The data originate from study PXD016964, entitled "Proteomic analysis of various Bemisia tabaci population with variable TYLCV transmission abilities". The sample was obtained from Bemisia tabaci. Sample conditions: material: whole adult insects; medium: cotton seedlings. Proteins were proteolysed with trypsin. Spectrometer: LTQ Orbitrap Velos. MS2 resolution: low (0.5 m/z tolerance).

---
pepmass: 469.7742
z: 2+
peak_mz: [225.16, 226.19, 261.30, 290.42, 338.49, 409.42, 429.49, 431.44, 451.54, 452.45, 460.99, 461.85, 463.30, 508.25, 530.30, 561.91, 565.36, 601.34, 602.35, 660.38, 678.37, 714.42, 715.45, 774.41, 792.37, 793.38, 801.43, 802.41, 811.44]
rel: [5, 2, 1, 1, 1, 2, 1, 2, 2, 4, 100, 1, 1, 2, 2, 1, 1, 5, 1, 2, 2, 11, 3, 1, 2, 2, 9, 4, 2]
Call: HSIAVGLNK
Confidence: 99%
Mods: none | Molecular formula: C41H71N13O12 | Theoretical neutral mass: 937.5345 Da | Explained intensity: 83% | Cleavages seen: 6 of 8 | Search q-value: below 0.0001 | From protein: 60S ribosomal protein L36 (BEMITA_LOCUS7895, A0A9P0F5L7) | Organism: Bemisia tabaci | Observed mass: 937.534 Da
What each peak is: 225.16 -> b2 | 460.99 -> parent-H2O^2 | 508.25 -> b5 | 601.34 -> y6 | 602.35 -> y6 M+1 | 678.37 -> b7 | 714.42 -> y7 | 715.45 -> y7 M+1 | 792.37 -> b8 | 801.43 -> y8 | 802.41 -> y8 M+1